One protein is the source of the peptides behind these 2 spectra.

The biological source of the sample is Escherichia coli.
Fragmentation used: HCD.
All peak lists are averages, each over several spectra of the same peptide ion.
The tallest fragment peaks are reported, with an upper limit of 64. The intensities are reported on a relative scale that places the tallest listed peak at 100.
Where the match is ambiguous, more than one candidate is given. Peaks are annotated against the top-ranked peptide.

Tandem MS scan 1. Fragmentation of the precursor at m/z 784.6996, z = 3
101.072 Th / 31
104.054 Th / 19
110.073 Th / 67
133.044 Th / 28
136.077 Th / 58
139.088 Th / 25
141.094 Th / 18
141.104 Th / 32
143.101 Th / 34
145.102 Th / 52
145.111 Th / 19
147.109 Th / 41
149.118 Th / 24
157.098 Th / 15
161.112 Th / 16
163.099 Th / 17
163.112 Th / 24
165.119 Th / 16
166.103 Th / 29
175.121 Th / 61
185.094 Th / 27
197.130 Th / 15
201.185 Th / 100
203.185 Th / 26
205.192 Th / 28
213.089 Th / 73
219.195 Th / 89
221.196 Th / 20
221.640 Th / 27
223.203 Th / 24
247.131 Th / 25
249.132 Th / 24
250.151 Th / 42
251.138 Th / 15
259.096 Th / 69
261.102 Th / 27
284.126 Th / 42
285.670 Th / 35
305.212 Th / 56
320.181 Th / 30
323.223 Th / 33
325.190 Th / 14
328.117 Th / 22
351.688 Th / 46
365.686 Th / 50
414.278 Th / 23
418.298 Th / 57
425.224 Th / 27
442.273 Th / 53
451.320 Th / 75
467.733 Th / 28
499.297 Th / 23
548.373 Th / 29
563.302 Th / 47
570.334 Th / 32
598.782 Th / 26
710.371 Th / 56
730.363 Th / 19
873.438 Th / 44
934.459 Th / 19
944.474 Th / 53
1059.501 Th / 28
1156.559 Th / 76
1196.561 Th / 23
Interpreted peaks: {"175.121": "y1 +R", "563.302": "y5", "710.371": "y6 +F", "873.438": "y7 +Y", "944.474": "y8 +A", "1059.501": "y9 +D", "1156.559": "y10 +P", "442.273": "b1 +(itraq8)-H", "221.640": "b1++", "499.297": "b2 +G", "250.151": "b2++", "570.334": "b3 +A", "285.670": "b3++", "730.363": "b4 +C(cam)", "365.686": "b4++", "934.459": "b6 +FG", "467.733": "b6++", "1196.561": "b8 +FD", "598.782": "b8++", "414.278": "a1", "284.126": "internal PDA", "328.117": "internal DPD", "104.054": "imm(M)", "110.073": "imm(H)", "133.044": "imm(C(cam))", "136.077": "imm(Y)", "305.212": "whole tag"}
Top hit: (itraq8)-HGAC(cam)FGFDPDAYFGTMVR
Conf.: 0.99

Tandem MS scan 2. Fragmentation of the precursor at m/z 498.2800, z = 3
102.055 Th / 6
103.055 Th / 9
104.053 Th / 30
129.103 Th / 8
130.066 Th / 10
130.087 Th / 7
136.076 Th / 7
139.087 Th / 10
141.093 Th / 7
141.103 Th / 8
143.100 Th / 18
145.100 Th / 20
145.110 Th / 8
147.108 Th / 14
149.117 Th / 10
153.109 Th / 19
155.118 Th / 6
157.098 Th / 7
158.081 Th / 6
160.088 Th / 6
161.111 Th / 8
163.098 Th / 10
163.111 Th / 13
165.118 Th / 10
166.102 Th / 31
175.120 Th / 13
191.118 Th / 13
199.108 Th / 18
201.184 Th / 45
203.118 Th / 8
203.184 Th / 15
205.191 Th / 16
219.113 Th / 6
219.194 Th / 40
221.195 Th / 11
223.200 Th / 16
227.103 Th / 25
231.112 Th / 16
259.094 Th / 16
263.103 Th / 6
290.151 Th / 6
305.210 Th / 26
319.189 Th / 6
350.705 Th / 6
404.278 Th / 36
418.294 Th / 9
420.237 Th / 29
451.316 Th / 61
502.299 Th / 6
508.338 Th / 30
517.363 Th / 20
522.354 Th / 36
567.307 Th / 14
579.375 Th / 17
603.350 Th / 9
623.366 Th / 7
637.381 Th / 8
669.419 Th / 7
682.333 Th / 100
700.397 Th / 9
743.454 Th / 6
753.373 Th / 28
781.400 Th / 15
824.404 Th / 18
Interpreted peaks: {"451.316": "y1 +K(itraq8)", "522.354": "y2 +A", "669.419": "y3 +F", "420.237": "b1 +(itraq8)-D", "567.307": "b2 +F", "682.333": "b3 +D", "753.373": "b4 +A", "824.404": "b5 +A", "290.151": "internal AAF", "305.210": "whole tag"}
Top hit: (itraq8)-DFDAAFAK(itraq8)
Conf.: 0.99

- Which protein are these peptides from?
  Ribonuclease I (rna, P21338).

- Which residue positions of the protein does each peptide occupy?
  HGACFGFDPDAYFGTMVR (156-173), DFDAAFAK (199-206).

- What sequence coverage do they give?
  Sequence coverage is 10% (26 of 268 residues).